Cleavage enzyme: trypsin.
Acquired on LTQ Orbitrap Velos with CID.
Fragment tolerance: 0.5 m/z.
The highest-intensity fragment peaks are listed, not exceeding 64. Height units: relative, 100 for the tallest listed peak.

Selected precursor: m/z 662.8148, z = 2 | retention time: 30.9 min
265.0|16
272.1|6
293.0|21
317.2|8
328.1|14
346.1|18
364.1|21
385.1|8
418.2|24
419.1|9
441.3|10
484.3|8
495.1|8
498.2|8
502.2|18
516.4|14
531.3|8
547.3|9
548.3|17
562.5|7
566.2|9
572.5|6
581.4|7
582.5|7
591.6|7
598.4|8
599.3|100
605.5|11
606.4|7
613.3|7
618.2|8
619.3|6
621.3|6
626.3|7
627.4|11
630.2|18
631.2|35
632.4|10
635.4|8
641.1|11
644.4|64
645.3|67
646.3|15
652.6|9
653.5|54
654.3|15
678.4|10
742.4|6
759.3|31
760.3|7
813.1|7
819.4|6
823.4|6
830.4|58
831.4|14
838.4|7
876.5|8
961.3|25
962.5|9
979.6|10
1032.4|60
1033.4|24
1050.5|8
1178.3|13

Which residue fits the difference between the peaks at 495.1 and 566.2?
Subtraction gives 71.1, which matches the residue mass of alanine (A) (71.0).

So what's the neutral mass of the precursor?
1323.615 Da [(m/z − 1.00728) × 2].

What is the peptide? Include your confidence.
YEAMAQENLQK
How sure: 99%

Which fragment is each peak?
265.0: a2
293.0: b2
346.1: b3-H2O
364.1: b3
495.1: b4
502.2: y4
566.2: b5
581.4: y10²⁺
613.3: y5-H2O
631.2: y5
632.4: y5 13C
653.5: prec-H2O²⁺
742.4: y6-NH3
759.3: y6
760.3: y6 13C
823.4: b7
830.4: y7
831.4: y7 13C
961.3: y8
962.5: y8 13C
1032.4: y9
1033.4: y9 13C
1050.5: b9
1178.3: b10

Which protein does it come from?
Keratin, type I cytoskeletal 20 (A0A8D1D8N6), residues 252 to 262; the same sequence is also encoded elsewhere (other genes: 2).

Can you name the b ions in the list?
b2, b3, b4, b5, b7, b9 and b10.